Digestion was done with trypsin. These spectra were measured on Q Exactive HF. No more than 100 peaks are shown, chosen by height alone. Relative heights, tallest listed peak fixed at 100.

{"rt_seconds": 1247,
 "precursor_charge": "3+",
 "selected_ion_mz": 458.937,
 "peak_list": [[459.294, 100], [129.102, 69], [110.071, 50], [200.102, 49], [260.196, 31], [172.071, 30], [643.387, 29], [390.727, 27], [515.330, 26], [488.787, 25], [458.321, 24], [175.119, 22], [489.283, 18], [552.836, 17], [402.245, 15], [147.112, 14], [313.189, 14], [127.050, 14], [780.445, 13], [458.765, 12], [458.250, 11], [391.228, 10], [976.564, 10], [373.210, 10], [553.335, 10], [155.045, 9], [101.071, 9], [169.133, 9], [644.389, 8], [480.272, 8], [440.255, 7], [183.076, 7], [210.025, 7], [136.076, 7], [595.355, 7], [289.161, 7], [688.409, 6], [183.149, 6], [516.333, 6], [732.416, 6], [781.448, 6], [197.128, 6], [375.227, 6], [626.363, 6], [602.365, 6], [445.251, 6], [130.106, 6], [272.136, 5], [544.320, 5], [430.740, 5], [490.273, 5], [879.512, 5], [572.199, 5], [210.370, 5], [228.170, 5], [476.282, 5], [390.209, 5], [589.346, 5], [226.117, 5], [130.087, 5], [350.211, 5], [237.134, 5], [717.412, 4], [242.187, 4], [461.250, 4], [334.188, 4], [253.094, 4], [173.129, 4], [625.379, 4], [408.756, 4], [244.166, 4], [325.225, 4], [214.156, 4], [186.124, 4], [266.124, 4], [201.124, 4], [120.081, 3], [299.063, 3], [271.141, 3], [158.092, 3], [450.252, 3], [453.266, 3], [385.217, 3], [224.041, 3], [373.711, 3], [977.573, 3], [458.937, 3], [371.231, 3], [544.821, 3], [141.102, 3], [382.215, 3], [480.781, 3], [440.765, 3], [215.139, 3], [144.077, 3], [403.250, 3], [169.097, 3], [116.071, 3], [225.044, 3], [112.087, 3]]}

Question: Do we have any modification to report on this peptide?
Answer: No, none.

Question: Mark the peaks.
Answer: 175.12 -> y1; 289.16 -> y2; 402.25 -> y3; 515.33 -> y4; 643.39 -> y5; 780.45 -> y6; 390.73 -> y6++; 879.51 -> y7; 440.26 -> y7++; 976.56 -> y8; 488.79 -> y8++; 552.84 -> y9++; 602.37 -> y10++; 172.07 -> b2; 271.14 -> b3; 595.36 -> b6; 732.42 -> b7; 430.74 -> b8++; 158.09 -> y1-NH3; 272.14 -> y2-NH3; 385.22 -> y3-NH3; 626.36 -> y5-NH3; 480.27 -> y8-NH3++; 544.32 -> y9-NH3++; 155.05 -> b2-NH3; 144.08 -> a2; 453.27 -> p-NH3+++; 458.94 -> p+++; 169.13 -> int PV-CO; 197.13 -> int PV; 228.17 -> int VK; 237.13 -> int VH; 266.12 -> int HQ; 325.23 -> int VKP; 334.19 -> int PVH; 688.41 -> int PVHQLL; 101.07 -> imm(Q); 110.07 -> imm(H); 112.09 -> imm(R-NH3); 391.23 -> y6++ isotope; 403.25 -> y3 isotope; 516.33 -> y4 isotope; 544.82 -> y9-NH3++ isotope; 553.34 -> y9++ isotope; 644.39 -> y5 isotope; 781.45 -> y6 isotope; 977.57 -> y8 isotope

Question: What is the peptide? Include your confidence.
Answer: GNVKPVHQLLNR, 0.99

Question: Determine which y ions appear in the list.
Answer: y1, y2, y3, y4, y5, y6, y7, y8, y9 and y10.

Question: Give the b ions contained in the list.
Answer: b2, b3, b6, b7 and b8.